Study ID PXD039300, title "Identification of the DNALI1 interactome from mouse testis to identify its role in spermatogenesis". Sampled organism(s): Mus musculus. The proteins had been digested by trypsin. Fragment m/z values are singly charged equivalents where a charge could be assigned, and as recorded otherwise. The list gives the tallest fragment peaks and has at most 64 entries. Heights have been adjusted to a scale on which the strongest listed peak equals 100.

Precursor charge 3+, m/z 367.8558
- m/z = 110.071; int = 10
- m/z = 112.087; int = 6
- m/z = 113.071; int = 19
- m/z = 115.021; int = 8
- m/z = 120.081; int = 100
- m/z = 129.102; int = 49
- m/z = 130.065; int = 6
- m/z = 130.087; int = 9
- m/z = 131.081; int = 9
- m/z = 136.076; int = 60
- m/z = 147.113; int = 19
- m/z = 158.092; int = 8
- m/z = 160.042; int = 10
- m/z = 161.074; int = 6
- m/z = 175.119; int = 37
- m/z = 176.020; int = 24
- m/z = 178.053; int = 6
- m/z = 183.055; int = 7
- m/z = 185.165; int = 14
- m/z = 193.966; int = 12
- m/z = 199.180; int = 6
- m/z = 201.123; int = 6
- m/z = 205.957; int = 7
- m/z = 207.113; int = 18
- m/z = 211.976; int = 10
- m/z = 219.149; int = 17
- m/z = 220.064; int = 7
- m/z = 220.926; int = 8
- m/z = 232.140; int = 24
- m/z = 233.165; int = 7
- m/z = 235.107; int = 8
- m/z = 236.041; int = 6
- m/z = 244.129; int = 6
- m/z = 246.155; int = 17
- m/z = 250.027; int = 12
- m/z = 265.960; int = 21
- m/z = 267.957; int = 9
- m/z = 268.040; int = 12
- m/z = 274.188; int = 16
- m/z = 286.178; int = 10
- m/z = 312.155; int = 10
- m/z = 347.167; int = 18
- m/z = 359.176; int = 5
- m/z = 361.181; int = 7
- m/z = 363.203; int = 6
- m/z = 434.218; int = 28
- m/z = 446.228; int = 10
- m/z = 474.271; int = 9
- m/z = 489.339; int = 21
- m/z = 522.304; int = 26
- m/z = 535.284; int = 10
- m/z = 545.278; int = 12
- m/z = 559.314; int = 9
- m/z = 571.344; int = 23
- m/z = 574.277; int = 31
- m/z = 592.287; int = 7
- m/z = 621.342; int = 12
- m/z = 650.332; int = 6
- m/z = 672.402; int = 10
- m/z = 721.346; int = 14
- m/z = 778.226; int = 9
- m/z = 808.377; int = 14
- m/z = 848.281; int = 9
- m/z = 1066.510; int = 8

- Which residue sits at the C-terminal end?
  Arginine (R)

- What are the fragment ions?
  y1 at 175.119, y2 at 274.188, y3 at 434.218, y5 at 592.287, b3 at 363.203, y1-NH3 at 158.092, y5-H2O at 574.277, y6-H2O at 721.346, y7-H2O at 808.377, b6-H2O at 650.332, immonium R-NH3 at 112.087, immonium F at 120.081

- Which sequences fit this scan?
  1) KFSFGTC[Carbamidomethyl]VR - 99%

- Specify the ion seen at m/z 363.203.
  What appears at m/z 363.203 is b3, namely the first 3 residues (KFS), charge 1+.

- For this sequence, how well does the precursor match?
  By calculation the m/z is 367.8552, which means an error of +1.7 ppm.

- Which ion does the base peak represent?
  That's immonium F at m/z 120.081, in other words the immonium ion of phenylalanine.